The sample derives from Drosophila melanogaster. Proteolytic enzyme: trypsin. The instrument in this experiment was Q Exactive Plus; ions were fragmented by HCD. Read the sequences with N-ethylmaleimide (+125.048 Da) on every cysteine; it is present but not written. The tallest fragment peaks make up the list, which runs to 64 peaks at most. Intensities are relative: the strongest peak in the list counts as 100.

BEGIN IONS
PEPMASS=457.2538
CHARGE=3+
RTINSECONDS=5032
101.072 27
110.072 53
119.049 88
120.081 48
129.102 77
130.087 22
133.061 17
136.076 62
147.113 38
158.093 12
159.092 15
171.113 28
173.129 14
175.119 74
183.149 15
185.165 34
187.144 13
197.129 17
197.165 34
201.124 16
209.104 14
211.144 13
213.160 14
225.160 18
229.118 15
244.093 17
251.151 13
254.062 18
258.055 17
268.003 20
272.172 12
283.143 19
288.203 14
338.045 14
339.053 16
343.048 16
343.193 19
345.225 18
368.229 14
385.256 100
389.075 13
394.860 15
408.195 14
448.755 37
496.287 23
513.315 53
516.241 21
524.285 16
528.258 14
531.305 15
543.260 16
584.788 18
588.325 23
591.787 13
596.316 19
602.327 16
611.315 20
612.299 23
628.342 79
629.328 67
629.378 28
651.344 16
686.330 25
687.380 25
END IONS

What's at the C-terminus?
Arginine (R)

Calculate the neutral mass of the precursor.
Neutral mass = 3 × (m/z − 1.00728) = 1368.740 Da.

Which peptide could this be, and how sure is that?
NGKSELLDQPLR
ID confidence: very strong

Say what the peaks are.
101.072 is Imm-Q | 158.093 is y1-17 | 175.119 is y1 | 272.172 is a3 | 283.143 is b3-17 | 288.203 is y2 | 368.229 is y3-17 | 385.256 is y3 | 496.287 is y4-17 | 513.315 is y4 | 516.241 is b5 | 611.315 is b6-18 | 612.299 is b6-17 | 628.342 is y5 | 629.328 is b6